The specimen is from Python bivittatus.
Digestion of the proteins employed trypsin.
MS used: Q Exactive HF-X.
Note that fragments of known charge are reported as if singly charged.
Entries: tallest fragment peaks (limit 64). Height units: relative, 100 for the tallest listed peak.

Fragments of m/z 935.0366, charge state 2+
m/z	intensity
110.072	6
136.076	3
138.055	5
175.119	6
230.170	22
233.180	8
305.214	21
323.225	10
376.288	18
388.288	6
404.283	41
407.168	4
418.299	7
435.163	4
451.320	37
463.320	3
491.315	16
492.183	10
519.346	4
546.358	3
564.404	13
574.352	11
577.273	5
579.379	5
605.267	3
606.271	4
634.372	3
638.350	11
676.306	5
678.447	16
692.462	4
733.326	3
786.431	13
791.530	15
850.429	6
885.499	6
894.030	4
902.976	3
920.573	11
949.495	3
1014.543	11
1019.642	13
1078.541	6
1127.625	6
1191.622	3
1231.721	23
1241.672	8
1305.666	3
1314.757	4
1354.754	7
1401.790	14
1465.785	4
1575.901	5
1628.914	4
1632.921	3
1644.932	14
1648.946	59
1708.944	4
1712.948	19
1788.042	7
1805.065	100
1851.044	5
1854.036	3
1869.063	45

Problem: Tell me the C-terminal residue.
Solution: Lysine, written K.

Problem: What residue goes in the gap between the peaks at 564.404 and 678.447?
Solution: A residue mass of 114.043, that of asparagine (N), matches the observed gap of 114.043.

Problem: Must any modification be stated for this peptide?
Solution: Yes, list a TMTpro tag on the N-terminus, oxidation on M3 and a TMTpro tag on K11.

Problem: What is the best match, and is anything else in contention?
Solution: (tmtpro)-VSM(ox)PDVELNLK(tmtpro) [99%]

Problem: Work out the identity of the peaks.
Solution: cleaved tag at 305.21; a1 at 376.29; b1 at 404.28; y1 at 451.32; a2 at 463.32; b2 at 491.32; y2 at 564.40; b3-CH4SO at 574.35; b3 at 638.35; y3 at 678.45; b5-CH4SO at 786.43; y4 at 791.53; b5 at 850.43; b6-CH4SO at 885.50; y5 at 920.57; b6 at 949.50; b7-CH4SO at 1014.54; y6 at 1019.64; b7 at 1078.54; b8-CH4SO at 1127.63; b8 at 1191.62; y8 at 1231.72; b9-CH4SO at 1241.67; b9 at 1305.67; y9-CH4SO at 1314.76; b10-CH4SO at 1354.75; y10-CH4SO at 1401.79; y10 at 1465.79; prec at 1869.06

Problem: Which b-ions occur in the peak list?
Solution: b1, b2, b3, b5, b6, b7, b8 and b9.

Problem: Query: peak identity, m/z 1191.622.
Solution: m/z 1191.622 is assigned as b8, that is, the first 8 residues (VSMPDVEL), charge 1+.